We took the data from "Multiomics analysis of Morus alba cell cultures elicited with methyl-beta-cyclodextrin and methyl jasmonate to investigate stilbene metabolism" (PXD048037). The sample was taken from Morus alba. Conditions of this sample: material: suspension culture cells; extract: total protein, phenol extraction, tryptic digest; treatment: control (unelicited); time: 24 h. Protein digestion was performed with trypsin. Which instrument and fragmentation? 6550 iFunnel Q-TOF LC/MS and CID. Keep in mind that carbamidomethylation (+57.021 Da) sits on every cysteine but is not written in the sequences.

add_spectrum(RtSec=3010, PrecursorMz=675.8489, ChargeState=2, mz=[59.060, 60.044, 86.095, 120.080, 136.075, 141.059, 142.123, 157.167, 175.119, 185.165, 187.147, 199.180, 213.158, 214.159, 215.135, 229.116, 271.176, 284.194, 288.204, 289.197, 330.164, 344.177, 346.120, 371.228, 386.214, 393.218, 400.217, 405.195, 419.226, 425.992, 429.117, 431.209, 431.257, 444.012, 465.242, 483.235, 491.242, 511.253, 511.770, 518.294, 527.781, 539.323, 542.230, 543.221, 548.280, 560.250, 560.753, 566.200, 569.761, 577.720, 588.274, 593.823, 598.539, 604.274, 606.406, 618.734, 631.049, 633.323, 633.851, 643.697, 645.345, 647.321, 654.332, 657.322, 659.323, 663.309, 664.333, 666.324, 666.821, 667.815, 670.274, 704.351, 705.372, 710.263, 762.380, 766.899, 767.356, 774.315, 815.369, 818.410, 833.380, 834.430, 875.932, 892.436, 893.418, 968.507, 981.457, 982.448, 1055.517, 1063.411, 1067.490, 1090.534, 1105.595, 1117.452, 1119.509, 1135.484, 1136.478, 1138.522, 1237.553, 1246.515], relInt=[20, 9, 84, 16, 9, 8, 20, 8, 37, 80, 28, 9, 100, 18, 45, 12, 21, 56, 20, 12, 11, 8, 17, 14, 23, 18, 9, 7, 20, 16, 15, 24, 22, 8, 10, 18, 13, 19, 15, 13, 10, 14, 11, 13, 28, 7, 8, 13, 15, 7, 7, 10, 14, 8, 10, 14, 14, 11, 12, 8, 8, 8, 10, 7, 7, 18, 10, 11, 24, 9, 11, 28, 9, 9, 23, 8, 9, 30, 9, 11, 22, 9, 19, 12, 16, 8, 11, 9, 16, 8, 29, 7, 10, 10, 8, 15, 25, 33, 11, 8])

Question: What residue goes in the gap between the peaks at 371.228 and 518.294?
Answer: The step is 147.066; phenylalanine (F) has residue mass 147.068 and matches it.

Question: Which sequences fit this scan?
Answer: IVASFEGNFPNR - 99%

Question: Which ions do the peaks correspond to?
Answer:
213.158: b2
86.095: imm. L/I
185.165: a2
284.194: b3
175.119: y1
1138.522: y10
1067.490: y9
704.351: b7
386.214: y3
833.380: y7
214.159: b2 iso1
120.080: imm. F
569.761: y10++
371.228: b4
518.294: b5
818.410: b8
60.044: imm. S
815.369: y7-H2O
647.321: y5
560.753: y10-H2O++

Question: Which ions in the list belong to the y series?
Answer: y1, y3, y5, y7, y9 and y10.

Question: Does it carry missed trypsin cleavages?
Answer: No.

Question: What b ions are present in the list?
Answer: b2, b3, b4, b5, b7 and b8.